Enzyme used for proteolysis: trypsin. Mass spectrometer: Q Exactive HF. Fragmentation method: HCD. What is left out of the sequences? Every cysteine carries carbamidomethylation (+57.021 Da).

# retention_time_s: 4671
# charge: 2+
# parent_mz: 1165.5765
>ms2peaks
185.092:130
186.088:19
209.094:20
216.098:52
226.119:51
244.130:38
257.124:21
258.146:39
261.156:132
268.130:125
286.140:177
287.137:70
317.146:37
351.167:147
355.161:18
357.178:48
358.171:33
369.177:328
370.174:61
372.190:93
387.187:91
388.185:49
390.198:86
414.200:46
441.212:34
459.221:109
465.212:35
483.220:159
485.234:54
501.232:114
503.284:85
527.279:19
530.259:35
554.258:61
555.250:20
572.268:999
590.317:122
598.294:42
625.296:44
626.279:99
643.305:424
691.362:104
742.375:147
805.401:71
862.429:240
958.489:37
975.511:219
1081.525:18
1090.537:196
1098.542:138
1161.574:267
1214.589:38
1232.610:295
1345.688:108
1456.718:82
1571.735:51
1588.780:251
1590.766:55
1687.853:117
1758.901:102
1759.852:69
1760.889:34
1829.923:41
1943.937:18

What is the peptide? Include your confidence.
[Acetyl]-AATTNAAVDQLAADLGNTSLENK, probability 99%

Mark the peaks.
185.092 b2, 186.088 NA internal, 216.098 TN internal, 244.130 y2-NH3, 257.124 NAA internal, 258.146 a3, 261.156 y2, 268.130 b3-H2O, 286.140 b3, 287.137 TNA internal, 317.146 TTN internal, 357.178 DQL internal, 358.171 TNAA internal, 369.177 b4-H2O, 372.190 y3-H2O, 387.187 b4, 388.185 ATTN internal, 390.198 y3, 414.200 AVDQ internal, 483.220 b5-H2O, 501.232 b5, 503.284 y4, 554.258 b6-H2O, 572.268 b6, 590.317 y5, 625.296 b7-H2O, 626.279 b7-NH3, 643.305 b7, 691.362 y6, 742.375 b8, 805.401 y7, 862.429 y8, 958.489 y9-NH3, 975.511 y9, 1081.525 b11-NH3, 1090.537 y10, 1098.542 b11, 1161.574 y11, 1232.610 y12, 1345.688 y13, 1456.718 y14-NH3, 1588.780 y15, 1687.853 y16, 1758.901 y17, 1829.923 y18

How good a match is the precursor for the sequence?
That is an error of -0.6 ppm, since the calculated m/z is 1165.5772.

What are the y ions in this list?
y2, y3, y4, y5, y6, y7, y8, y9, y10, y11, y12, y13, y15, y16, y17 and y18.

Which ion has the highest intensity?
For m/z 572.268, the assignment is b6: the first 6 residues (AATTNA), charge 1+.

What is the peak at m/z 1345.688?
m/z 1345.688 represents y13, namely the last 13 residues (LAADLGNTSLENK), charge 1+.